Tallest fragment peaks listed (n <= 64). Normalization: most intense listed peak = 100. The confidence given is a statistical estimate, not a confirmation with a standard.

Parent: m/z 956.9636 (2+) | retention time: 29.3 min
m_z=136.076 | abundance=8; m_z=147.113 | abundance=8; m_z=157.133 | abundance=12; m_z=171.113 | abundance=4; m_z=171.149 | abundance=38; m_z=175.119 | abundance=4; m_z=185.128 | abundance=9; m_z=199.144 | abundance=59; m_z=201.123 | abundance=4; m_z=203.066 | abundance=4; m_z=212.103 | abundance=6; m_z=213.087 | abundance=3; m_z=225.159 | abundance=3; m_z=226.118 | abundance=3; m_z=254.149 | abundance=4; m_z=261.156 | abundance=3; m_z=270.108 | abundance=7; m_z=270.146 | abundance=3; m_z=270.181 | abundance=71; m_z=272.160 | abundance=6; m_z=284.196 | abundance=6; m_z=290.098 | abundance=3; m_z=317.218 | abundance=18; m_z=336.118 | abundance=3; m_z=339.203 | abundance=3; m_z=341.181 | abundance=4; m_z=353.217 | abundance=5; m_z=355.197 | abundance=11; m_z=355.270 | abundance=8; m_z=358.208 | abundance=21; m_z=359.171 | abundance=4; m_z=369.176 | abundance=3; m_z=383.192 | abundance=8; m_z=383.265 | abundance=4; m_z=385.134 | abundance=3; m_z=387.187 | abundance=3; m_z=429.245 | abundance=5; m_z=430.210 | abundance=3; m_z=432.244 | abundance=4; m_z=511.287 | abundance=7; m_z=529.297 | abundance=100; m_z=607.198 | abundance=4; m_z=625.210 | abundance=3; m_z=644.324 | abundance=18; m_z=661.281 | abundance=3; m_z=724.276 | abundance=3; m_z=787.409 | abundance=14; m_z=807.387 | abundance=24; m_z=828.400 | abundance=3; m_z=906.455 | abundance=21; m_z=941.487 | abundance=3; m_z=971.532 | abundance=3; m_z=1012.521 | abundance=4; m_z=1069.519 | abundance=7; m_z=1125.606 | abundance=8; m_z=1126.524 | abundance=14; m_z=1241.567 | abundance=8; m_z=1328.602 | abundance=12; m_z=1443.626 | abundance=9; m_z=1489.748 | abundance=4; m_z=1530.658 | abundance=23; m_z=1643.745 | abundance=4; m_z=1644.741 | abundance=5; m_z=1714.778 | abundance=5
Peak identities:
529.297	y5
270.181	b3
199.144	b2
171.149	a2
807.387	y7
1530.658	y14
906.455	y8
317.218	y3
644.324	y6
157.133	AL-CO internal
1328.602	y12
185.128	AL internal
1443.626	y13
1241.567	y11
355.270	a4
136.076	Imm-Y
147.113	y1
383.192	PDGI internal
270.108	PDG internal
1069.519	y9
511.287	y5-H2O
272.160	ALS internal
284.196	VAL internal
1714.778	y16
1644.741	y15 isotope
201.123	LS internal
432.244	y4
171.113	VA internal
1643.745	y15
254.149	ALS-H2O internal
203.066	SD internal
383.265	b4
387.187	ALSD internal
336.118	N[+0.9840]GY internal
213.087	DP internal
385.134	DPDG internal
290.098	SDS internal
Best hit: VVALSDSN[+0.9840]GYVYDPDGIK (0.99)
Mods: deamidation on N8 | Mass error: +1.3 ppm | Intensity explained: 79% | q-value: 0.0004 | Organism: Acetivibrio thermocellus

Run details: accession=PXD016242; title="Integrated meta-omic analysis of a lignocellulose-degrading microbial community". The sample: organism: SEM1b microbial consortium (Ruminiclostridium thermocellum, Coprothermobacter proteolyticus, Methanothermobacter thermautotrophicus and others); material: cells from culture; medium: spruce cellulose medium; time: 13 h. Protein cleavage by trypsin. Measured on Q Exactive (HCD).